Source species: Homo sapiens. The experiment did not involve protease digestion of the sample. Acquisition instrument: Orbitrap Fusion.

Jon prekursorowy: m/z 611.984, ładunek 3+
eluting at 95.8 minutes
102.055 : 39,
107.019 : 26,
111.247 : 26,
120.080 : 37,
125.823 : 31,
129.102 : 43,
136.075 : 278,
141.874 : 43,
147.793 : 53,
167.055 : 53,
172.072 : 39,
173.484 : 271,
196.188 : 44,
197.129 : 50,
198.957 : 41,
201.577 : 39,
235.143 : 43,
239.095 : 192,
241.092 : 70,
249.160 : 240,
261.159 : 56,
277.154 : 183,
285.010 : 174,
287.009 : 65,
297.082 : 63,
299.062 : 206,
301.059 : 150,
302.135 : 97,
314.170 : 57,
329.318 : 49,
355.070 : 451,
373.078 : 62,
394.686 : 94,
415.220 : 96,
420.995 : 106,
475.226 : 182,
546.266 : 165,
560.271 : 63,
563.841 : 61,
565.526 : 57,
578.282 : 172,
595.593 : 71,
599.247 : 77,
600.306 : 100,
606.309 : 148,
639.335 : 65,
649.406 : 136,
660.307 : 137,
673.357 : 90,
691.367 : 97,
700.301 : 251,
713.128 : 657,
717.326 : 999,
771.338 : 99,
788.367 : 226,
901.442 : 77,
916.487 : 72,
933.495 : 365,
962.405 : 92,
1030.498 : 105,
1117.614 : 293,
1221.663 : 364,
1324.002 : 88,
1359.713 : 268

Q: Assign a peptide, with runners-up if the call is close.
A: YLTAEILELAGNAARDN [very high]

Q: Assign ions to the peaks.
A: 102.06 (imm E) | 136.08 (imm Y) | 172.07 (int GN) | 249.16 (a2) | 277.15 (b2) | 302.14 (int TAE) | 314.17 (int AEI) | 394.69 (y8++) | 415.22 (int LTAE) | 475.23 (y4) | 546.27 (y5) | 560.27 (b5-H2O) | 578.28 (b5) | 606.31 (prec-NH3+++) | 660.31 (y6) | 673.36 (b6-H2O) | 691.37 (b6) | 700.30 (y7-NH3) | 717.33 (y7) | 771.34 (y8-NH3) | 788.37 (y8) | 901.44 (y9) | 933.50 (b8) | 1030.50 (y10) | 1117.61 (b10) | 1359.71 (b13)